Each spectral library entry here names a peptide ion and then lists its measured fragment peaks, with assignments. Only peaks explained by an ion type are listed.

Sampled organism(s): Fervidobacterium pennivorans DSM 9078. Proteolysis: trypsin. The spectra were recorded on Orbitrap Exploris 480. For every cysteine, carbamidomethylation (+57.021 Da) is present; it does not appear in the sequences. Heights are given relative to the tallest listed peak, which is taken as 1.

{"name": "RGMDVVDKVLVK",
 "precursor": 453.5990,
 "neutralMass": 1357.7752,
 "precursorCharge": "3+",
 "mz_values": [129.102, 130.086, 147.112, 246.182, 359.264, 460.197, 491.759, 500.762, 559.267, 658.331, 701.452, 773.352],
 "intensity_values": [1.00, 0.33, 0.48, 0.13, 0.12, 0.82, 0.08, 0.08, 0.53, 0.20, 0.19, 0.26],
 "ion": ["y1-18", "y1-17", "y1", "y2", "y3", "b4", "b9-18(2+)", "b9(2+)", "b5", "b6", "y6", "b7"]}
Certainty: 99%